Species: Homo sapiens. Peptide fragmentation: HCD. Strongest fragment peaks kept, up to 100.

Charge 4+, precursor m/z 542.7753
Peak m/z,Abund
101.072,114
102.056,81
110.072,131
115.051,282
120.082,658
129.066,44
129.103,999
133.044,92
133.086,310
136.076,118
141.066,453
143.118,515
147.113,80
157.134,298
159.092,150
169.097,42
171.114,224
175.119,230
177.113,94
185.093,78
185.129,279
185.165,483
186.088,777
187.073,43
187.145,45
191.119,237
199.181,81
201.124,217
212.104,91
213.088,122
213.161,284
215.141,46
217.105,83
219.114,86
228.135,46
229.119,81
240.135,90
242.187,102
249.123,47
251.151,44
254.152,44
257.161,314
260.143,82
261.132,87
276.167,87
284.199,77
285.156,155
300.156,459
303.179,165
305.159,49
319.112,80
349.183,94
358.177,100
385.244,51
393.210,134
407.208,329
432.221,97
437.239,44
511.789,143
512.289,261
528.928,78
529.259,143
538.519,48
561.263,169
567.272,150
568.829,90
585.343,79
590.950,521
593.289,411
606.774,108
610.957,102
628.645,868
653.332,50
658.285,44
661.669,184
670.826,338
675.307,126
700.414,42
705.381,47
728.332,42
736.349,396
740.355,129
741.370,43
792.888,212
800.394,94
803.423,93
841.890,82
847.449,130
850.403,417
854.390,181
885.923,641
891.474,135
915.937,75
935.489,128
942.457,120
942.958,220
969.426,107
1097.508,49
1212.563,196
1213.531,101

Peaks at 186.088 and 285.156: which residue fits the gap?
The match is valine (V): gap 99.068, residue mass 99.068.

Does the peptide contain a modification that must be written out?
No, nothing to report.

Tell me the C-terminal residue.
Arginine [R].

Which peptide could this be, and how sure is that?
- GGAVLADIMKDKDNFWMTR (0.99)

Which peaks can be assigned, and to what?
mz,ion
101.07,internal GA-CO
115.05,b2
120.08,immonium F
129.07,internal GA
143.12,internal AV-CO
157.13,internal LA-CO
159.09,immonium W
171.11,internal AV
175.12,y1
185.13,internal LA
185.17,internal VL-CO
186.09,b3
187.07,internal AD
201.12,internal DI-CO
213.16,internal VL
228.14,internal GAV
229.12,internal DI
257.16,a4
260.14,internal MK
276.17,y2
284.20,internal AVL
285.16,b4
300.16,internal LAD
407.21,y3
528.93,y12³⁺
529.26,y12³⁺ M+1
538.52,parent-NH3⁴⁺
567.27,y13³⁺
590.95,y14³⁺
593.29,y4
606.77,y9²⁺
628.65,y15³⁺
661.67,y16³⁺
670.83,y10²⁺
736.35,y11²⁺
740.36,y5
792.89,y12²⁺
841.89,y13-NH3²⁺
850.40,y13²⁺
885.92,y14²⁺
942.46,y15²⁺
942.96,y15²⁺ M+1
969.43,y7

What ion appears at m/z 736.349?
The peak at m/z 736.349 comes from y11²⁺, that is, the last 11 residues (MKDKDNFWMTR), charge 2+.

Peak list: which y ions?
y1, y2, y3, y4, y5, y7, y9, y10, y11, y12, y13, y14, y15 and y16.

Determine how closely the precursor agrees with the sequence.
Compared with the calculated m/z (542.7711), the error amounts to +7.7 ppm.